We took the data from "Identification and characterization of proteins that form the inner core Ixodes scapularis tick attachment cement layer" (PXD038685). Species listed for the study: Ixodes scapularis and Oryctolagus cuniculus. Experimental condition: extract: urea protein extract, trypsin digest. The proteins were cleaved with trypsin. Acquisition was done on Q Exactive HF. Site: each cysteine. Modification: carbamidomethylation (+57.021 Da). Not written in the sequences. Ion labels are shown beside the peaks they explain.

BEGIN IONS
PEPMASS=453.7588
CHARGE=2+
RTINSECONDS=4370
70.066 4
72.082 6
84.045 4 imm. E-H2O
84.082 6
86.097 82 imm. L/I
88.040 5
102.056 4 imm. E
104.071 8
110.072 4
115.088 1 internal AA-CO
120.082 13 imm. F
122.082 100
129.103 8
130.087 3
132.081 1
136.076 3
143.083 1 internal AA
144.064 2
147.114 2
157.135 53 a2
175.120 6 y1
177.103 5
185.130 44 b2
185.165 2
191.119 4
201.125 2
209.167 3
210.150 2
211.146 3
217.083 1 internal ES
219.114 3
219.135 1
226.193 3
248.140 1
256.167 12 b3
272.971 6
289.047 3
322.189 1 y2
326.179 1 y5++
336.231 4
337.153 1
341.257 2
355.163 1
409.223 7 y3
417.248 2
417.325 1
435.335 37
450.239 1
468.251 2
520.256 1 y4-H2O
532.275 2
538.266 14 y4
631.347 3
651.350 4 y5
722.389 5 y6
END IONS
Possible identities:
1. LAAIESFR: 0.99
PTMs: none; Molecular formula: C41H67N11O12; Theoretical neutral mass: 905.4971 Da; Precursor mass error: +6.6 ppm; Matched intensity: 51%; Cleavages seen: 6 of 7; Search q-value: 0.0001; Source protein: Vitellogenin domain-containing protein (IscW_ISCW004526, B7PH02); Protein positions: 408-415; Taxon: Ixodes scapularis; Observed mass: 905.503 Da